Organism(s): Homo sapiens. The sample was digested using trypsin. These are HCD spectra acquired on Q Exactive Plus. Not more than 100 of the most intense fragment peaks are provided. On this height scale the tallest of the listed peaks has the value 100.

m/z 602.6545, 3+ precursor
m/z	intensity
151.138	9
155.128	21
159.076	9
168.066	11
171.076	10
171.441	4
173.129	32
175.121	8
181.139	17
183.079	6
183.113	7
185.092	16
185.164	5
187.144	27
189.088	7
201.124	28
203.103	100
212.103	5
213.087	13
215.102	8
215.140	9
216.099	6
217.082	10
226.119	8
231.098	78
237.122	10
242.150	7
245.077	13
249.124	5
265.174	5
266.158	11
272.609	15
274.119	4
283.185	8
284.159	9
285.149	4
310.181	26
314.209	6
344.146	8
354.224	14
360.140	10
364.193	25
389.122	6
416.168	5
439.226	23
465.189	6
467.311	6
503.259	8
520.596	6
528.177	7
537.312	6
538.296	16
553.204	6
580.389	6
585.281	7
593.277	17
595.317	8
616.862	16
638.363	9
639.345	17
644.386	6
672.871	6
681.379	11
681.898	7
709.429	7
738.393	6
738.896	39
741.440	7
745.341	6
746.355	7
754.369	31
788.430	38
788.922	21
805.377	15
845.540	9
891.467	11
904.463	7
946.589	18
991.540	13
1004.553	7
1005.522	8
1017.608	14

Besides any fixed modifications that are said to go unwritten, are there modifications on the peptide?
Yes, modified as follows: a heavy SILAC label on K10 and a heavy SILAC label on K16.

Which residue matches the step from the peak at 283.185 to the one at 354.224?
That is a gap of 71.039, so it matches alanine (A) (residue mass 71.037).

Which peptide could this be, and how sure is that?
TEVDESQATK(+8.01)EILAQK(+8.01) [99%]

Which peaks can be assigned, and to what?
203.103 -> a2, 231.098 -> b2, 738.896 -> y13²⁺, 788.430 -> y14²⁺, 155.128 -> y1, 946.589 -> y8, 616.862 -> y11²⁺, 354.224 -> y3, 213.087 -> b2-H2O, 266.158 -> y2-NH3, 681.379 -> y12²⁺, 845.540 -> y7, 344.146 -> internal EVD, 283.185 -> y2, 709.429 -> y6, 580.389 -> y5, 672.871 -> y12-NH3²⁺, 467.311 -> y4, 265.174 -> y2-H2O

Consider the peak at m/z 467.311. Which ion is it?
That peak, m/z 467.311, is y4: the last 4 residues (LAQK), charge 1+.

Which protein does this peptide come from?
Disks large-associated protein 5 (DLGAP5, Q15398), residues 348 to 363.

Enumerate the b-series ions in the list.
b2.